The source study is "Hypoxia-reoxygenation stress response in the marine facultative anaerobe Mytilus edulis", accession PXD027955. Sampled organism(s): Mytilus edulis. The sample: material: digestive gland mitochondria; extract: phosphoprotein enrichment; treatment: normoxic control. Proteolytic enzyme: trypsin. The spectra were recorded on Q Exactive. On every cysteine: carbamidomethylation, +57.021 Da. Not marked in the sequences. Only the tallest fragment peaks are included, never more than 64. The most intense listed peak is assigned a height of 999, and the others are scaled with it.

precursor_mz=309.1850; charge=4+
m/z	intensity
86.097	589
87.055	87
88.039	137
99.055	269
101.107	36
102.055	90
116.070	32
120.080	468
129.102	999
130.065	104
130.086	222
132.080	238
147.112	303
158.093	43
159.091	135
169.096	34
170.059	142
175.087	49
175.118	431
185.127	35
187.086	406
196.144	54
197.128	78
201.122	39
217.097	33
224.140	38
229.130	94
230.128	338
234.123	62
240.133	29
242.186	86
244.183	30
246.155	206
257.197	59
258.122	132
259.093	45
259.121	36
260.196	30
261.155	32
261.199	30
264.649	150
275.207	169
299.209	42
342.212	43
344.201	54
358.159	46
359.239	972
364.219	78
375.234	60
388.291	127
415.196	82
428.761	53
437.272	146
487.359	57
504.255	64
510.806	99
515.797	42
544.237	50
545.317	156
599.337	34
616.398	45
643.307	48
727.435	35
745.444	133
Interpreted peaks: 147.11 y1 | 275.21 y2 | 388.29 y3 | 487.36 y4 | 244.18 y4 2+ | 616.40 y5 | 745.44 y6 | 437.27 y7 2+ | 510.81 y8 2+ | 129.10 y1-H2O | 130.09 y1-NH3 | 257.20 y2-H2O | 727.44 y6-H2O | 364.22 y6-H2O 2+ | 428.76 y7-NH3 2+ | 358.16 internal-EEV | 86.10 immonium L/I | 87.06 immonium N | 101.11 immonium K | 102.06 immonium E | 120.08 immonium F
Potential peptides:
#1 VNFKEEVIKK, 99%
PTMs: none
Molecular formula: C57H96N14O16
Precursor mass error: -1.6 ppm
Intensity explained: 43%
Backbone bonds with an ion: 8 of 9
Protein's organism: Mytilus edulis
Observed mass: 1232.711 Da